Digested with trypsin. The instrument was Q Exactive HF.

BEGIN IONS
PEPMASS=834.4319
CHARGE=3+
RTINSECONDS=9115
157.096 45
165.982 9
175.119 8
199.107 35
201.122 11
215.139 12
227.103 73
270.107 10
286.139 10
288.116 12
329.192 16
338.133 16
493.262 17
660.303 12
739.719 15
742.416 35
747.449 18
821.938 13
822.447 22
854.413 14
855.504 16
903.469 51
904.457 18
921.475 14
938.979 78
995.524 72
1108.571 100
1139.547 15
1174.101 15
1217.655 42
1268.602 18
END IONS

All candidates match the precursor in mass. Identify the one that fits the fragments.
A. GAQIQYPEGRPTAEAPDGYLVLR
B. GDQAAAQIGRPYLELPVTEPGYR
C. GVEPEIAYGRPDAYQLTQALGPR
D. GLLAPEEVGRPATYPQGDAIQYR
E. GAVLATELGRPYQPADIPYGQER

C = GVEPEIAYGRPDAYQLTQALGPR.

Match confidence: 0.99
Fragment matches: {"y1": 175.12, "y3": 329.19, "y7": 742.42, "y8": 855.50, "y11": 1217.66, "y15 2+": 821.94, "y16 2+": 903.47, "y17 2+": 938.98, "y18 2+": 995.52, "y20 2+": 1108.57, "b2": 157.10, "b3": 286.14, "internal EP-CO": 199.11, "internal LT": 215.14, "internal EP": 227.10, "y15 2+ isotope": 822.45}